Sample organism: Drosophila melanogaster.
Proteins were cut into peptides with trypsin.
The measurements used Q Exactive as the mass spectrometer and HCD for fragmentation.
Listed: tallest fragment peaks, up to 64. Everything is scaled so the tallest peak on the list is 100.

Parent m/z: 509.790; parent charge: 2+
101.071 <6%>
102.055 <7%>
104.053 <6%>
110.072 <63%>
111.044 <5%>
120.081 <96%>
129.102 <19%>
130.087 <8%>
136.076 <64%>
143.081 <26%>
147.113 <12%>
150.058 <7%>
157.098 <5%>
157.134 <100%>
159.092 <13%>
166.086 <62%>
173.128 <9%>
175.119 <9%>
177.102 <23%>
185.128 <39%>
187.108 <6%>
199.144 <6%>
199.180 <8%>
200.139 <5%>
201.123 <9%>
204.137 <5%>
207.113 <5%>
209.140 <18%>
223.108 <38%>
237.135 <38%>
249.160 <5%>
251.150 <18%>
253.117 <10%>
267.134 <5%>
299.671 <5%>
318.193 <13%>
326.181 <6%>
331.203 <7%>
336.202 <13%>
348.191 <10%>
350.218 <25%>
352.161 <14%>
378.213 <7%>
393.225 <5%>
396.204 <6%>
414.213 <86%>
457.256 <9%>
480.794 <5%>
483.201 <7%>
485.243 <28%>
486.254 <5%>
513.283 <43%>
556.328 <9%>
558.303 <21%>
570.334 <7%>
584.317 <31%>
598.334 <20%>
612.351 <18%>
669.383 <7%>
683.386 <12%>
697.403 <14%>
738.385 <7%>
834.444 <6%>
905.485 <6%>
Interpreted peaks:
ion	m/z
y1 +F	166.086
y2 +G	223.108
y5 +HVV	558.303
y7 +YI	834.444
y8 +A	905.485
b2 +LA	185.128
b3 +Y	348.191
b5 +IH	598.334
b5 2+	299.671
b6 +V	697.403
a2	157.134
internal VG-CO	129.102
internal VG	157.098
internal VV	199.144
internal HV-CO	209.140
internal HV	237.135
internal IH	251.150
internal HVV	336.202
internal IHV	350.218
internal HVVG	393.225
internal YIH	414.213
internal YIHV	513.283
imm H	110.072
imm F	120.081
imm Y	136.076
Rank 1: LAYIHVVGF, 0.99
Intensity explained: 68%
Bond coverage: 8 of 8
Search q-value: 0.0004
Protein: ADP-ribosylarginine hydrolase CG2909 (CG2909, Q9W2W5)
Organism: Drosophila melanogaster
Neutral mass: 1017.565 Da
Peptide ends: one end was not made by the enzyme